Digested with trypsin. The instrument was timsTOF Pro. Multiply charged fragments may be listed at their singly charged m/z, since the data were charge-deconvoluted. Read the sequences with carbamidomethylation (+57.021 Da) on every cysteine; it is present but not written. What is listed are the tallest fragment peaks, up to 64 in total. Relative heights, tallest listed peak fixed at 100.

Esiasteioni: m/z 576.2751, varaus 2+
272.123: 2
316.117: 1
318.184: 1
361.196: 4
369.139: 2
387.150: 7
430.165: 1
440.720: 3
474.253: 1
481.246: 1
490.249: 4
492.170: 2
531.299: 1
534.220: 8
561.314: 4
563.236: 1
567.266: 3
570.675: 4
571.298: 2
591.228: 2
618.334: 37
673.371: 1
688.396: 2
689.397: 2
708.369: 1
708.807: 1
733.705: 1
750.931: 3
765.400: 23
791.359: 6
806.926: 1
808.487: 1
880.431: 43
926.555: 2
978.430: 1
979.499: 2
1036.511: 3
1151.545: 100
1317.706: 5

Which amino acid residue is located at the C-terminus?
It is arginine (R).

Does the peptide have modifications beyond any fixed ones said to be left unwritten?
Yes, this peptide carries lactylation on K7.

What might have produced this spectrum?
DGVDFGK(+72.02)WR
Assignment confidence: 0.90

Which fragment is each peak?
272.123 -> b3, 361.196 -> y2, 369.139 -> b4-H2O, 387.150 -> b4, 440.720 -> y6++, 481.246 -> y7-H2O++, 490.249 -> y7++, 534.220 -> b5, 561.314 -> y3, 567.266 -> prec-H2O++, 618.334 -> y4, 765.400 -> y5, 791.359 -> b7, 880.431 -> y6, 979.499 -> y7, 1036.511 -> y8, 1151.545 -> prec

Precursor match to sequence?
We calculate m/z 576.2776, so the error is -4.4 ppm.

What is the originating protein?
Fructose-bisphosphate aldolase B (Aldob, Q91Y97), residues 141 to 149.

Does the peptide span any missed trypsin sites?
Count: 0.

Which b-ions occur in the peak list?
b3, b4, b5 and b7.